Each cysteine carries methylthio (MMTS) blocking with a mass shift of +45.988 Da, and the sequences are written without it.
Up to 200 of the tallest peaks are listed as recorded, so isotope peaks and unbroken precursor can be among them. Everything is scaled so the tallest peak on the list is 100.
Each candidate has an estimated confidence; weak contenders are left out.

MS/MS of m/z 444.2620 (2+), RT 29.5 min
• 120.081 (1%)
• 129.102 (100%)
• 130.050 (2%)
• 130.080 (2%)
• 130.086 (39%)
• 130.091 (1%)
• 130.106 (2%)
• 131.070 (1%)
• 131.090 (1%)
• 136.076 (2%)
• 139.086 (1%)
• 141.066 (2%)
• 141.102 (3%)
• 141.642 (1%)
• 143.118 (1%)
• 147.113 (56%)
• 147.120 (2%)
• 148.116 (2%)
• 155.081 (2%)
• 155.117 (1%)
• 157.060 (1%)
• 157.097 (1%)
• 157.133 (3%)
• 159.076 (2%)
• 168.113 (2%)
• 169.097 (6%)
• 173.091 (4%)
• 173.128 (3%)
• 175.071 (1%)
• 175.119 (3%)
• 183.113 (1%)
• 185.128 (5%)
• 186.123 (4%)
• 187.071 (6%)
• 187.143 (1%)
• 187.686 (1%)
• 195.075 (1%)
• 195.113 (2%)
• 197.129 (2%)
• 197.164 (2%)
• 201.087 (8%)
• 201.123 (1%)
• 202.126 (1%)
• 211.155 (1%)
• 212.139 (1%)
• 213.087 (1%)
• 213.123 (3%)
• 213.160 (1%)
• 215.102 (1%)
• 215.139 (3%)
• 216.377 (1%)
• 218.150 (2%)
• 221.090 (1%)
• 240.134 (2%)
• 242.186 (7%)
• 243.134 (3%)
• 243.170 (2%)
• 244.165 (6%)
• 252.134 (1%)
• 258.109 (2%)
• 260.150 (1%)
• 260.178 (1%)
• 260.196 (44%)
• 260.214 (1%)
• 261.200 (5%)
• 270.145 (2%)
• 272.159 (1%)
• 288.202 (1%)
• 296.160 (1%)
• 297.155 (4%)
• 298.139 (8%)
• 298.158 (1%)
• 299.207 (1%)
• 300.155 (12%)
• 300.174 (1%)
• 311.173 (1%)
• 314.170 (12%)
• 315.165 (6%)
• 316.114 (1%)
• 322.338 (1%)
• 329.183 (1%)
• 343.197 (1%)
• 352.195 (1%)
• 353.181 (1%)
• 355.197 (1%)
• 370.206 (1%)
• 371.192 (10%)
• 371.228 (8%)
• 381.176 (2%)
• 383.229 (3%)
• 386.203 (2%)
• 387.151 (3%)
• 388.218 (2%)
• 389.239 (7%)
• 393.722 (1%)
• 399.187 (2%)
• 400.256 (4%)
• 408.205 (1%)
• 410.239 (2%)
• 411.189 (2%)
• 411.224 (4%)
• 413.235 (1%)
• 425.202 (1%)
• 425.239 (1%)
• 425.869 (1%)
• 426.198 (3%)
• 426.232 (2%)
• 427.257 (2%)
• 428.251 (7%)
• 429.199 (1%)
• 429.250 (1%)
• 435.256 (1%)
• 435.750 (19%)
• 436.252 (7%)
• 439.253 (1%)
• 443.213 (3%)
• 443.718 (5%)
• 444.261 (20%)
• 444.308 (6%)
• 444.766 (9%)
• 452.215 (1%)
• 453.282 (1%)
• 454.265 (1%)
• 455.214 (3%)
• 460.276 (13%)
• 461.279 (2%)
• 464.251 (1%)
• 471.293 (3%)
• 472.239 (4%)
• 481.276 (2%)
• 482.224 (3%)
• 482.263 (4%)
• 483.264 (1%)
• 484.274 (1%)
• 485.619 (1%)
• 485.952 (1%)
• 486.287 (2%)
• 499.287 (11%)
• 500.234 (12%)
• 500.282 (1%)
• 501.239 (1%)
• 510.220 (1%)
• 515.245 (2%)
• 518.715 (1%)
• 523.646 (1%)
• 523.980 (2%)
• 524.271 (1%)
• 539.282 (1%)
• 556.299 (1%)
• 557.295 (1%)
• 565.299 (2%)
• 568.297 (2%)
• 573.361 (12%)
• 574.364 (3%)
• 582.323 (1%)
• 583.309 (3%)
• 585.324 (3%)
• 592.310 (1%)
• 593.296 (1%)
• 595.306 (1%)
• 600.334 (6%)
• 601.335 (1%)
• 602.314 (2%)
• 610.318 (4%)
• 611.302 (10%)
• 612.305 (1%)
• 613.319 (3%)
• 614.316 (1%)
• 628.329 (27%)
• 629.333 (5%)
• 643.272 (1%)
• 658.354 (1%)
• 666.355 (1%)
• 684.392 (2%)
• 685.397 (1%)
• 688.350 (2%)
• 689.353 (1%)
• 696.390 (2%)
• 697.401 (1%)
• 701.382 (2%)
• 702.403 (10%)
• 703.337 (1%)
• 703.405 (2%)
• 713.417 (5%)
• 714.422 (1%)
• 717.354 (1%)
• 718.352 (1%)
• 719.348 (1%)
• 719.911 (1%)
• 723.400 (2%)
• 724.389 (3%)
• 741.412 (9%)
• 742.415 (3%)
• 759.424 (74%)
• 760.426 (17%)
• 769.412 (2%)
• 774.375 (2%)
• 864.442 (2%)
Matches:
* KGELAELK	near certain
Chemical formula: C39H70N10O13
Calculated mass: 886.5124 Da
Precursor error: -3.3 ppm
Matched intensity: 76%
Cleavages seen: 7 of 7
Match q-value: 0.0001
Precursor neutral mass: 886.509 Da
Order not fixed by the main ion series: none
Explained peaks: 147.11 = y1, 260.20 = y2, 389.24 = y3, 460.28 = y4, 573.36 = y5, 702.40 = y6, 759.42 = y7, 186.12 = b2, 315.17 = b3, 428.25 = b4, 499.29 = b5, 628.33 = b6, 741.41 = b7, 129.10 = y1-H2O, 130.09 = y1-NH3, 242.19 = y2-H2O, 243.17 = y2-NH3, 371.23 = y3-H2O, 684.39 = y6-H2O, 168.11 = b2-H2O, 169.10 = b2-NH3, 297.16 = b3-H2O, 298.14 = b3-NH3, 410.24 = b4-H2O, 411.22 = b4-NH3, 481.28 = b5-H2O, 482.26 = b5-NH3, 610.32 = b6-H2O, 611.30 = b6-NH3, 723.40 = b7-H2O, 724.39 = b7-NH3, 400.26 = a4, 471.29 = a5, 600.33 = a6, 713.42 = a7, 435.26 = precursor-H2O²⁺, 435.75 = precursor-NH3²⁺, 444.26 = precursor²⁺, 157.13 = int(LA-CO), 159.08 = int(GE-CO), 173.09 = int(AE-CO), 185.13 = int(LA), 187.07 = int(GE), 201.09 = int(AE), 215.14 = int(EL-CO), 243.13 = int(EL), 296.16 = int(ELA-H2O), 300.16 = int(GEL), 314.17 = int(ELA), 371.19 = int(GELA), 427.26 = int(LAEL), 443.21 = int(ELAE), 148.12 = y1+i, 261.20 = y2+i, 298.16 = b3-H2O+i, 429.25 = b4+i, 436.25 = precursor-NH3²⁺+i, 444.77 = precursor²⁺+i, 461.28 = y4+i, 483.26 = b5-NH3+i, 574.36 = y5+i, 601.34 = a6+i, 612.31 = b6-NH3+i, 629.33 = b6+i, 685.40 = y6-H2O+i, 703.41 = y6+i, 714.42 = a7+i, 742.42 = b7+i, 760.43 = y7+i

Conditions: The sample was sourced from Marchantia polymorpha. The digesting enzyme was trypsin. Acquired on Orbitrap Exploris 480 with HCD.